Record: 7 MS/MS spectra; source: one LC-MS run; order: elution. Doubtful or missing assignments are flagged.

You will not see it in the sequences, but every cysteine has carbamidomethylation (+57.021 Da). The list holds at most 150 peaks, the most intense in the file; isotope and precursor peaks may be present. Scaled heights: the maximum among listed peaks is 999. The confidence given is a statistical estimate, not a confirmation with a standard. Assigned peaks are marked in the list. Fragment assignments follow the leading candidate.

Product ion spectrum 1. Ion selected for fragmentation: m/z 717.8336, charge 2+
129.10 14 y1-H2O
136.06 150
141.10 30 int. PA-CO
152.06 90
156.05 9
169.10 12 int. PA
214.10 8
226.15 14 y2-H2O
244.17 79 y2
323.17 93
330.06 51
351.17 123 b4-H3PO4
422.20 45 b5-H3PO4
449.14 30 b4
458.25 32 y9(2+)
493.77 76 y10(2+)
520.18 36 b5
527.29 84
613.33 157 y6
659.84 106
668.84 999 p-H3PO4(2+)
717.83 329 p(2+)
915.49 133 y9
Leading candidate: (pyro)-QGS(ph)LASSKPASNPK (highly likely)

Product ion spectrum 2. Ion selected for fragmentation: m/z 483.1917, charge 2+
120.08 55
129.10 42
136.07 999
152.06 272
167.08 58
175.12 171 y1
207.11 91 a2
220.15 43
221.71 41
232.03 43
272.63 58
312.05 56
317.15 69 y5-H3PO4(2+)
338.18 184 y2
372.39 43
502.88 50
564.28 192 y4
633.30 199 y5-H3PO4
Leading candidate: AYS(ph)PEYR (almost certain)

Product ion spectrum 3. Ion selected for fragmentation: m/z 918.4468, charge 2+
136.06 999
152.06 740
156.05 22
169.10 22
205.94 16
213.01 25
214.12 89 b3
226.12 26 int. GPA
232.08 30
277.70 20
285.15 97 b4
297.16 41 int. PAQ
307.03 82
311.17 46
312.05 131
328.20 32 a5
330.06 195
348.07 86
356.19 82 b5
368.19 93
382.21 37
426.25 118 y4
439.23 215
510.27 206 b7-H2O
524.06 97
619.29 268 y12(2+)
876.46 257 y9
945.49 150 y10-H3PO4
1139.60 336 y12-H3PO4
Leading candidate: AAAAAATAPPS(ph)PGPAQPGPR (highly likely)

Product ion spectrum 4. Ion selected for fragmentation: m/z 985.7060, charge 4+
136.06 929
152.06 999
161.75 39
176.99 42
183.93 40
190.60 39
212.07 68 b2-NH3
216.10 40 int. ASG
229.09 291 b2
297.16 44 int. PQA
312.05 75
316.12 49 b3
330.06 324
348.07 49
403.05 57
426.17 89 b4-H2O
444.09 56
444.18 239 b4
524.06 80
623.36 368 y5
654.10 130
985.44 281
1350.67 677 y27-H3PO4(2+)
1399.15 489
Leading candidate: NNSQIASGQNQPQAAAGSHQLSMGQPHNAAGPS(ph)PHTLR (about even) or NNSQIASGQNQPQAAAGSHQLS(ph)MGQPHNAAGPSPHTLR (less likely) or NNSQIASGQNQPQAAAGS(ph)HQLSMGQPHNAAGPSPHTLR (less likely)

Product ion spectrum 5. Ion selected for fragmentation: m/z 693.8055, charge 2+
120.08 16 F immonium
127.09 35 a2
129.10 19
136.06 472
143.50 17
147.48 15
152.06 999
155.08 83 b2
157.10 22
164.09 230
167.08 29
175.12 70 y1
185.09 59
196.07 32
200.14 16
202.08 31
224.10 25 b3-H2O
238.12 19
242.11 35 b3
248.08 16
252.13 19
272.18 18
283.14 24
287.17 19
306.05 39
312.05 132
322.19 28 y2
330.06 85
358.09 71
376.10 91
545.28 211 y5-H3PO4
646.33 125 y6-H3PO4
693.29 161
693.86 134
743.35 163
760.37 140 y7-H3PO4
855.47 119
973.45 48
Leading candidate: GPSSSLNTPGS(ph)FR (more likely than not) or GPSSSLNT(ph)PGSFR (less likely)

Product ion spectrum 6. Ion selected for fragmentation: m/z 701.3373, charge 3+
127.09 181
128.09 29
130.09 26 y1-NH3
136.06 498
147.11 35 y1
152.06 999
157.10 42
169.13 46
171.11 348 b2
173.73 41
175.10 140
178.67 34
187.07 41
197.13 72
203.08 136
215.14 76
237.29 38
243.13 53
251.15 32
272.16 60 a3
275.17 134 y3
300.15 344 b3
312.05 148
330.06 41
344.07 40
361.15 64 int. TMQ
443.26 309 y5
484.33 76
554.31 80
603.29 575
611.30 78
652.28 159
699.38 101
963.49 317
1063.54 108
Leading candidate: LGELTMQLHPVADSS(ph)PAGAK (more likely than not) or LGELTMQLHPVADS(ph)SPAGAK (less likely)

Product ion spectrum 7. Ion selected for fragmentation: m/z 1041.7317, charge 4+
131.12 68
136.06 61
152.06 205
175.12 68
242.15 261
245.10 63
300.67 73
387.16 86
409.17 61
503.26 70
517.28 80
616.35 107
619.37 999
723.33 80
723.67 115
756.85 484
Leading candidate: no peptide assigned

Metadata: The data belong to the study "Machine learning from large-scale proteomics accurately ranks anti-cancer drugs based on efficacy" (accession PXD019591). organism=Homo sapiens. Peptides were produced with trypsin as the protease. Source instrument: Q Exactive Plus.